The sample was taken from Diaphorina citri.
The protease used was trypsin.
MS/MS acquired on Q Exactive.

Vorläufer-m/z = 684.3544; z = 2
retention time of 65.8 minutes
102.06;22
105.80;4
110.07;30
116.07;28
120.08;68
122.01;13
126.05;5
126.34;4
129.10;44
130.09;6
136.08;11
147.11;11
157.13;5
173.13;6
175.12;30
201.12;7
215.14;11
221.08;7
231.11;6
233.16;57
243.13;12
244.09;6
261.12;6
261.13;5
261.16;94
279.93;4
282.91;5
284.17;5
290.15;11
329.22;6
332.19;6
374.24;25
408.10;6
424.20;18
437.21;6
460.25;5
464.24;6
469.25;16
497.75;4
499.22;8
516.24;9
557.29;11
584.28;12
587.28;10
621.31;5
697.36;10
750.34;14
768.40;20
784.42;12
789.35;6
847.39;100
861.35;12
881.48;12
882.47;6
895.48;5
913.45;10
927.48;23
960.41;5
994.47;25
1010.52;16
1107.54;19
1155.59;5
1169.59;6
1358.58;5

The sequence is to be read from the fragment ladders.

With a charge of 2+, the precursor at m/z 684.3544 amounts to 1366.694 Da as a neutral molecule.

Here is the y series, read from the C-terminus and starting from water plus a proton (19.018):
y1 175.12: +156.10 = R
y2 290.15: +115.03 = D
y4 516.24: +226.09 = a gap consistent with E + P
y5 587.28: +71.04 = A
y6 750.34: +163.06 = Y
y7 847.39: +97.05 = P
y8 994.47: +147.08 = F
y9 1107.54: +113.07 = L/I
From the end of the y ladder to the whole peptide (MH+): 260.16 = a gap consistent with F + L/I

b series, N-terminal end first, starting from the mass of a proton (1.007):
b2 261.16: +260.15 = a gap consistent with F + L/I
b3 374.24: +113.08 = L/I

These steps get as far as <gap 260.15>LFPYA<gap 226.09>DR, leaving the gaps open. Mass does not tell L from I, so L stands for either.

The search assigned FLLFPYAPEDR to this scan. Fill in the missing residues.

260.15 Da is FL, whose residues add up to 260.152.
226.09 Da is PE, whose residues add up to 226.095.
Total: 1366.692 Da calculated, 1366.694 Da from the precursor.

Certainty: high
Explained peaks:
102.06,imm E
120.08,imm F
136.08,imm Y
175.12,y1
233.16,a2
261.16,b2
290.15,y2
374.24,b3
424.20,y7(2+)
499.22,y4-NH3
516.24,y4
587.28,y5
750.34,y6
847.39,y7
994.47,y8
1107.54,y9